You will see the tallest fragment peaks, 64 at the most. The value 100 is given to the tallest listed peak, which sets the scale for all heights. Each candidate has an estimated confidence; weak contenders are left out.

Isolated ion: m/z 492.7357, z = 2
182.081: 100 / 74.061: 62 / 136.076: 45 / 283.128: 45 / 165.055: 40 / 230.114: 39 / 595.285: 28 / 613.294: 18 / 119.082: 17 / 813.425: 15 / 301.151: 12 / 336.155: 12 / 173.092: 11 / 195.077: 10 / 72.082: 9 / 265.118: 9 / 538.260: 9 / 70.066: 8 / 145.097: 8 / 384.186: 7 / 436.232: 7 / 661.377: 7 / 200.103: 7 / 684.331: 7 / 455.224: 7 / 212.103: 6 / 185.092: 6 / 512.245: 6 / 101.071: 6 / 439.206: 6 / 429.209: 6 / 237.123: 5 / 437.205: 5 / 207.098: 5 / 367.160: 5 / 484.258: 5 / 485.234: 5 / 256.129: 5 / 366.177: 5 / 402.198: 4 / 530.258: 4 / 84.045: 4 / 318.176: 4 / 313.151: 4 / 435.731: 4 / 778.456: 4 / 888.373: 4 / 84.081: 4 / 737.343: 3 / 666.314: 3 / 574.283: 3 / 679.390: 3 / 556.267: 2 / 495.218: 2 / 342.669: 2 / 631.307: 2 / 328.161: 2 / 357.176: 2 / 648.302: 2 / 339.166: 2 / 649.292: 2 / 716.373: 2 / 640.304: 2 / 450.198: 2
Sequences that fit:
- TQAQTTATY 99%
Modified residues: none; Calculated mass: 983.4560 Da; Precursor mass error: +0.9 ppm; Intensity explained: 62%; Backbone bonds with an ion: 7 of 8; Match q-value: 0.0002; From protein: RNA-binding protein EWS (EWSR1, Q01844); Observed mass: 983.457 Da
Peak labels:
| m/z | ion |
|---|---|
| 74.061 | a1 |
| 84.045 | immonium Q-NH3 |
| 101.071 | immonium Q |
| 136.076 | immonium Y |
| 145.097 | internal TA-CO |
| 173.092 | internal TA |
| 182.081 | y1 |
| 200.103 | internal QA |
| 212.103 | b2-H2O |
| 230.114 | b2 |
| 265.118 | y2-H2O |
| 283.128 | y2 |
| 301.151 | b3 |
| 328.161 | internal QAQ |
| 336.155 | y3-H2O |
| 402.198 | internal AQTT |
| 429.209 | b4 |
| 437.205 | y4-H2O |
| 512.245 | b5-H2O |
| 530.258 | b5 |
| 556.267 | y5 |
| 613.294 | b6-H2O |
| 631.307 | b6 |
| 666.314 | y6-H2O |
| 737.343 | y7-H2O |

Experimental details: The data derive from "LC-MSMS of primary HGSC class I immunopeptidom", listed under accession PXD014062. The sample under study is from Homo sapiens. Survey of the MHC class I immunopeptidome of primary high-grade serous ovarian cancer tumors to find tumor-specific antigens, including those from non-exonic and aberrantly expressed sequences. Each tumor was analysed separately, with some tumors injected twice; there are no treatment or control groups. Experimental condition: material: ovarian tumor tissue; clinical group: high-grade serous ovarian carcinoma; extract: MHC class I immunoprecipitated peptides (W6/32). Proteolytic digestion was not part of the sample preparation. Mass spectrometer used: Q Exactive HF.